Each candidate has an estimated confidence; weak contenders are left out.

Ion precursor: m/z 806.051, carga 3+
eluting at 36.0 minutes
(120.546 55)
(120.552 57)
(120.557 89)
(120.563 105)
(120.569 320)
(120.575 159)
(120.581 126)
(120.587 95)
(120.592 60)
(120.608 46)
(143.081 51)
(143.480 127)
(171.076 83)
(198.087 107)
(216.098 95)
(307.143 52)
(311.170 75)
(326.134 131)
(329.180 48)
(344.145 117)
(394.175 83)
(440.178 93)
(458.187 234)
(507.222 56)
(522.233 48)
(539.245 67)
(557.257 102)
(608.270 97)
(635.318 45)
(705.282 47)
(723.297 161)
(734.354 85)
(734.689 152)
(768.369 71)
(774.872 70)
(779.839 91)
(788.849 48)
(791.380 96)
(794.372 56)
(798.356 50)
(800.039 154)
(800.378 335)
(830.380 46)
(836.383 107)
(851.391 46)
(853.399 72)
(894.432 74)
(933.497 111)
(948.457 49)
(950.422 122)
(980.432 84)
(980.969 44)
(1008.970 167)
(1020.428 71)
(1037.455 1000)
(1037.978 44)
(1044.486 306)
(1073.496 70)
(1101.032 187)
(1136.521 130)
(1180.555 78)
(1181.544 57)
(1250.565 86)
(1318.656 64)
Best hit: GTIANDK(+114.03)GEHVSIESEIQSC(+57.02)K - 35%; alternatively something else - 65%
What each peak is:
307.143,y2
311.170,int(IQS-H2O)
329.180,int(IQS)
394.175,y3
522.233,y4
635.318,y5
800.039,precursor-H2O^3
800.378,precursor-NH3^3
851.391,y7
853.399,b8-H2O
980.432,y8
1180.555,y10

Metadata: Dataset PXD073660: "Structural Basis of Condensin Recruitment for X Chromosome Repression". Sample species: Caenorhabditis elegans. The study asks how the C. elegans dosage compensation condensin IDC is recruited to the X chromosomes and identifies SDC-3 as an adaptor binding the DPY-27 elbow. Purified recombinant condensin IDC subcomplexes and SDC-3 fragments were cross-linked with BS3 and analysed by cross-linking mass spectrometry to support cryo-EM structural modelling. The protein sample was treated with trypsin for digestion. Tandem mass spectra were obtained on Orbitrap Ascend.